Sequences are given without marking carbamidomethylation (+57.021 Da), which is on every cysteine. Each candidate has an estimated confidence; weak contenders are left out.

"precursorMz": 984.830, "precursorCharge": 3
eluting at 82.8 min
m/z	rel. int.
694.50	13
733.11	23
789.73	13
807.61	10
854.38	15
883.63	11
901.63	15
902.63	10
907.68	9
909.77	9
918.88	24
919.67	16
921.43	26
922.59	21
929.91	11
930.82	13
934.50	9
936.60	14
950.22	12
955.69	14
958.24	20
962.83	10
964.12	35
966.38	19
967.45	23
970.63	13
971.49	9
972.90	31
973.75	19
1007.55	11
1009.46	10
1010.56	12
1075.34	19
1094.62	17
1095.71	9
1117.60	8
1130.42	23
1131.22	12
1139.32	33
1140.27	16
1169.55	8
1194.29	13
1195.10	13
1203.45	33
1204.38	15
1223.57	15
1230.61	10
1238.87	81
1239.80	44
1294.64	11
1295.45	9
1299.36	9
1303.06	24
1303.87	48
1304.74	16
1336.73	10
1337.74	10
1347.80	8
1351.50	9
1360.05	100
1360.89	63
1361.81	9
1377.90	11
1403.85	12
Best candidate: SM(+15.99)LEAQQEALEELKLESAELYAEAIK
Match probability: 99%
Molecular formula: C128H210N30O47S
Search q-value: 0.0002
Organism: Mus musculus
Fragment matches: 694.50 y6; 733.11 y13++; 789.73 y14++; 807.61 y7; 929.91 b16++; 936.60 y8; 1007.55 y9; 1010.56 y18++; 1075.34 y19++; 1094.62 y10; 1095.71 y10 M+1; 1117.60 b10; 1139.32 y20++; 1203.45 y21++; 1223.57 y11; 1238.87 y22++; 1336.73 y12; 1337.74 y12 M+1; 1360.05 y24++; 1403.85 b25++

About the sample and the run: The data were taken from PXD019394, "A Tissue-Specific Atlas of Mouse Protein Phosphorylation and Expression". The analysed material came from Mus musculus. Sample conditions: run type: fraction series; material: brain; extract: whole proteome, in-gel tryptic digest; fraction: 11. The digestion used trypsin. Acquisition details: instrument LTQ Orbitrap, fragmentation CID. Fragments were measured at unit resolution, so match them within 0.5 m/z.